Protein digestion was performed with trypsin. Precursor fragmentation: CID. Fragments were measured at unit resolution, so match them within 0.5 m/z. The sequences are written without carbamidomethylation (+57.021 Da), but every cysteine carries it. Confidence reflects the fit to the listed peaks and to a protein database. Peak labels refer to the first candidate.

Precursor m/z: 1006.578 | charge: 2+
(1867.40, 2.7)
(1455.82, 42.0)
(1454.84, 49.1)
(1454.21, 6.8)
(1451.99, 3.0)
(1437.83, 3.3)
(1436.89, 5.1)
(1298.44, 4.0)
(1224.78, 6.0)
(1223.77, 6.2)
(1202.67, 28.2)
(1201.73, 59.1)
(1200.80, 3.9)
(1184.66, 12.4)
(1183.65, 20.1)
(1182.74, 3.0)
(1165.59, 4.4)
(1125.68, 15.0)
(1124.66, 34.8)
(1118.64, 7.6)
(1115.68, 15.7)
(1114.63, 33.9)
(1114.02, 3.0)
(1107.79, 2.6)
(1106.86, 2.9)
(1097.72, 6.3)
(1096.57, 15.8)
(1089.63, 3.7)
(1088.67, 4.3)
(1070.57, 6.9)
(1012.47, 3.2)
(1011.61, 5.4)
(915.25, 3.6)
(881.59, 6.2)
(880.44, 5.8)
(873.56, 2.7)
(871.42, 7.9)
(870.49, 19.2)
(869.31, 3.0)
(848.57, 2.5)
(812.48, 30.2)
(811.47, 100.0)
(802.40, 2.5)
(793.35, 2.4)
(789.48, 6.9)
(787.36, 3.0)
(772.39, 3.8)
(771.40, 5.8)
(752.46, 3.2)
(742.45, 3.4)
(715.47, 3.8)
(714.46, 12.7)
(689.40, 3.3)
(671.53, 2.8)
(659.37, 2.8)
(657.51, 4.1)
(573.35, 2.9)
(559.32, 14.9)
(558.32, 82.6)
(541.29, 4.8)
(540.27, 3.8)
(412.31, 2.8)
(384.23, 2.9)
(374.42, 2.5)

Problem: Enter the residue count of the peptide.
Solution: Peptide length = 19 residues.

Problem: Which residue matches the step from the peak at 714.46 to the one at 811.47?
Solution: They sit 97.01 apart, and that matches proline (P) (residue mass 97.05).

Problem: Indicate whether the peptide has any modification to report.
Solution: No modifications to list.

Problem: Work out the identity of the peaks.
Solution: 811.47 [y8], 558.32 [y5], 1201.73 [b11], 1454.84 [b14], 1455.82 [b14 iso1], 1124.66 [y11], 1114.63 [b10], 812.48 [y8 iso1], 1202.67 [b11 iso1], 1183.65 [b11-H2O], 870.49 [b8-H2O], 1096.57 [b10-H2O], 1115.68 [b10 iso1], 1125.68 [y11 iso1], 559.32 [y5 iso1], 714.46 [y7], 789.48 [b7], 1223.77 [y12], 1224.78 [y12 iso1], 771.40 [b7-H2O], 880.44 [y9-H2O], 1011.61 [y10], 1436.89 [b14-H2O], 541.29 [y5-NH3], 657.51 [y6], 540.27 [y5-H2O], 715.47 [y7 iso1], 1012.47 [y10 iso1], 1451.99 [y14], 659.37 [b6-NH3], 873.56 [y17-H2O^2+]

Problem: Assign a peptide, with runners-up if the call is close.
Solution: TFIAQDLVILSPGVPSNLK
How sure: firm, 99%

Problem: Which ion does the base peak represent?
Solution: For m/z 811.47, the assignment is y8: the last 8 residues (PGVPSNLK), charge 1+.

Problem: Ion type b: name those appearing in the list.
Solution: b7, b10, b11 and b14.

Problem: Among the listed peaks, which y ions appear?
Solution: y5, y6, y7, y8, y10, y11, y12 and y14.